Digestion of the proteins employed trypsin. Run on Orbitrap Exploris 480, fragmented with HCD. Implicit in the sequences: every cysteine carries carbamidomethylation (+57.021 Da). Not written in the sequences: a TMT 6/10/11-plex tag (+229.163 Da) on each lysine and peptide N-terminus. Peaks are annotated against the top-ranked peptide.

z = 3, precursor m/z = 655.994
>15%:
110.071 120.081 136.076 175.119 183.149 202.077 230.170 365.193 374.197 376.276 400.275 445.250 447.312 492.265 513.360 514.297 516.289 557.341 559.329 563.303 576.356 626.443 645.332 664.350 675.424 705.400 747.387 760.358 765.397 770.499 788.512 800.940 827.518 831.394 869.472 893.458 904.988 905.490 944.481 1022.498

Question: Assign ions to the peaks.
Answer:
  831.394 y(8)+
  230.170 tag ion
  664.350 b(4)+
  1022.498 b(7)+
  760.358 y(7)+
  645.332 y(6)+
  175.119 y(1)+
  516.289 y(5)+
  563.303 b(3)+
  492.265 b(2)+
  893.458 b(6)+
  765.397 b(5)+
  445.250 y(4)+
  747.387 b(5)-H2O+
  944.481 y(9)+
  120.081 immonium F

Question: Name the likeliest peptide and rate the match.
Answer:
1. FDATTQEIADEAGVNR (secure, 99%)

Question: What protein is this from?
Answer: TetR/AcrR family transcriptional regulator (EU348_15820, A0A411DQC8, Chryseobacterium indologenes), residues 28 to 43; the same sequence is also encoded elsewhere (other genes: 2).

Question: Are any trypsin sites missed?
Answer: Count: 0.

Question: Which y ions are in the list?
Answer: y1, y4, y5, y6, y7, y8 and y9.